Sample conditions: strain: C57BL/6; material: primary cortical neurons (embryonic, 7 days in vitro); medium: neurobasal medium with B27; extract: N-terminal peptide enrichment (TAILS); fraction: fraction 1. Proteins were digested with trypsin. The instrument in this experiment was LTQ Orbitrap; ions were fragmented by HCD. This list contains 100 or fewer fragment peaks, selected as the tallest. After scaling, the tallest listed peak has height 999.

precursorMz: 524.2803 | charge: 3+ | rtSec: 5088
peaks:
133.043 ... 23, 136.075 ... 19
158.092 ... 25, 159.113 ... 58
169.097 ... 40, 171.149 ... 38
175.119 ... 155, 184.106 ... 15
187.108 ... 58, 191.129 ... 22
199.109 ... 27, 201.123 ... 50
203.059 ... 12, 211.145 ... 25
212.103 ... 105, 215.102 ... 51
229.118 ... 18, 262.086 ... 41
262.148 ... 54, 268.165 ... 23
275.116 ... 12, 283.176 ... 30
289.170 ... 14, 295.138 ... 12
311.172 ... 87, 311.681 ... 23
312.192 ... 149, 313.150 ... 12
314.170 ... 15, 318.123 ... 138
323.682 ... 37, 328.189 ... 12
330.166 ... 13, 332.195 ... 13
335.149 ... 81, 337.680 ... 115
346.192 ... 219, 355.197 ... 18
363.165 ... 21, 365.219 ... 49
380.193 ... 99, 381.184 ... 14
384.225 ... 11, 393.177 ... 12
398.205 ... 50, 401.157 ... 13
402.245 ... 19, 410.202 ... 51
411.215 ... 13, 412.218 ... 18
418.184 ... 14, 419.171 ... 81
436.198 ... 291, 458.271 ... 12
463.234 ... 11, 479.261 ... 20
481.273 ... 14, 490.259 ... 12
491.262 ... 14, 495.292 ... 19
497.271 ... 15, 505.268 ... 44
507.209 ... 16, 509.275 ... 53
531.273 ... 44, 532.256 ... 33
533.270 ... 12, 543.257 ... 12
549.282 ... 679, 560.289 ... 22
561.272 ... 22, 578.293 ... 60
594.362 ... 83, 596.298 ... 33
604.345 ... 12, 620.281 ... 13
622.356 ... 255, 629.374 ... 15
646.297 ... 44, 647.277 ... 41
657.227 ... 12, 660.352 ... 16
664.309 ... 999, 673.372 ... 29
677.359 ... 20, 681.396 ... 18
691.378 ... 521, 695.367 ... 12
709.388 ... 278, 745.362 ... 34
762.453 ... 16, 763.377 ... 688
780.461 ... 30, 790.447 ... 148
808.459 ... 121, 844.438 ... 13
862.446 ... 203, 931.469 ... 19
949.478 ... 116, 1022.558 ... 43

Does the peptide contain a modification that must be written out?
Yes, specifically carbamidomethylation on C13.

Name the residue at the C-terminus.
R = arginine.

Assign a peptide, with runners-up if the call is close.
VPTPNVSIVDLTC[+57.0215]R (almost certain)

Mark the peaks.
m/z 133.043: imm C(cam)
m/z 158.092: y1-NH3
m/z 159.113: int VS-CO
m/z 169.097: int VS-H2O
m/z 175.119: y1
m/z 184.106: int PN-CO
m/z 187.108: int VS
m/z 199.109: int PT
m/z 201.123: int SI
m/z 212.103: int PN
m/z 215.102: int VD
m/z 229.118: int DL
m/z 262.086: int TC[+57.0215]
m/z 295.138: int TPN-H2O
m/z 311.172: int PNV
m/z 313.150: int TPN
m/z 318.123: y2-NH3
m/z 328.189: int IVD
m/z 330.166: int DLT
m/z 335.149: y2
m/z 398.205: int PNVS
m/z 410.202: int PTPN
m/z 412.218: int TPNV
m/z 418.184: y3-H2O
m/z 419.171: y3-NH3
m/z 436.198: y3
m/z 491.262: b5-H2O
m/z 509.275: b5
m/z 531.273: y4-H2O
m/z 532.256: y4-NH3
m/z 549.282: y4
m/z 646.297: y5-H2O
m/z 647.277: y5-NH3
m/z 664.309: y5
m/z 677.359: b7-H2O
m/z 695.367: b7
m/z 745.362: y6-H2O
m/z 763.377: y6
m/z 780.461: a8
m/z 790.447: b8-H2O
m/z 808.459: b8
m/z 1022.558: b10

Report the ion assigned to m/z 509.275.
The annotation at m/z 509.275 is b5, which stands for the first 5 residues (VPTPN), charge 1+.

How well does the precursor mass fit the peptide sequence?
Computed m/z 524.2801, giving +0.4 ppm error.

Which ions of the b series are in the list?
b5, b7, b8 and b10.

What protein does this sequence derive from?
Glyceraldehyde-3-phosphate dehydrogenase (Gapdhrt2, A0A1D5RLD8), residues 233 to 246.